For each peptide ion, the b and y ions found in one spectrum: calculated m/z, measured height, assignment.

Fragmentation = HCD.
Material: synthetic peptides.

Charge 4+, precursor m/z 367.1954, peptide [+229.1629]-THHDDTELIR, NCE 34
<pre>
175.1190  69% = y1
201.1472  3% = y3^2
234.6420  2% = b2^2
240.7924  3% = b4^3
279.1347  6% = b5^3
288.2030  97% = y2
303.1715  23% = b3^2
331.2179  19% = b1
360.6850  76% = b4^2
401.2871  69% = y3
418.1984  100% = b5^2
468.2768  74% = b2
468.7223  14% = b6^2
530.3297  6% = y4
533.2436  4% = b7^2
605.3357  5% = b3
720.3627  1% = b4
835.3896  1% = b5
</pre>

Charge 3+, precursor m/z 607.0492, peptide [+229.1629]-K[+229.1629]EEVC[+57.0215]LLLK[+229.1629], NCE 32
<pre>
294.2177  6% = b1^2
358.7390  16% = b2^2
376.2757  52% = y1
423.2603  60% = b3^2
438.2829  1% = y5^2
472.7945  34% = b4^2
489.3598  70% = y2
552.8098  97% = b5^2
602.4438  55% = y3
609.3519  100% = b6^2
665.8939  88% = b7^2
715.5280  26% = y4
722.4359  27% = b8^2
845.5133  8% = b3
875.5586  27% = y5
944.5817  8% = b4
974.6270  13% = y6
1103.6696  6% = y7
1104.6123  7% = b5
1217.6964  5% = b6
1232.7122  4% = y8
1330.7805  5% = b7
1443.8645  2% = b8
</pre>

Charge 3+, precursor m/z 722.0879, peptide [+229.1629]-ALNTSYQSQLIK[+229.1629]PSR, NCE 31
<pre>
175.1190  37% = y1
301.2073  60% = b1
359.2037  67% = y3
414.2914  21% = b2
415.2765  13% = y5^2
471.8185  13% = y6^2
528.3343  17% = b3
535.8478  13% = y7^2
579.3638  27% = y8^2
629.3820  21% = b4
643.3931  21% = y9^2
724.9248  18% = y10^2
768.4408  24% = y11^2
818.9647  22% = y12^2
829.5457  45% = y5
875.9861  44% = y13^2
879.4774  49% = b6
903.5299  100% = b12^2
932.5281  57% = y14^2
942.6298  32% = y6
995.5723  50% = b14^2
1007.5359  29% = b7
1070.6884  18% = y7
1094.5680  12% = b8
1157.7203  46% = y8
1222.6266  15% = b9
1285.7789  22% = y9
1335.7106  10% = b10
1448.7947  14% = b11
</pre>

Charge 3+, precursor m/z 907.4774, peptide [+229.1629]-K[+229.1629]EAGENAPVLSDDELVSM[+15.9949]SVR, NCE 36
<pre>
175.1190  6% = y1
274.1874  2% = y2
358.7390  7% = b2^2
361.2194  3% = y3
394.2575  3% = b3^2
422.7683  4% = b4^2
487.2896  22% = b5^2
508.2548  2% = y4
544.3110  84% = b6^2
579.8296  100% = b7^2
587.4281  3% = b1
595.2868  7% = y5
628.3560  30% = b8^2
677.8902  52% = b9^2
694.3552  5% = y6
716.4707  3% = b2
734.4322  11% = b10^2
777.9482  4% = b11^2
781.8901  2% = y14^2
787.5078  3% = b3
807.4393  4% = y7
835.4617  4% = b12^2
844.5293  2% = b4
892.9752  8% = b13^2
936.4819  4% = y8
957.4965  9% = b14^2
973.5718  6% = b5
1014.0385  3% = b15^2
1051.5088  4% = y9
1087.6147  18% = b6
1158.6519  19% = b7
1166.5358  4% = y10
1253.5677  11% = y11
1354.7731  3% = b9
1366.6519  8% = y12
1465.7203  1% = y13
1562.7731  5% = y14
</pre>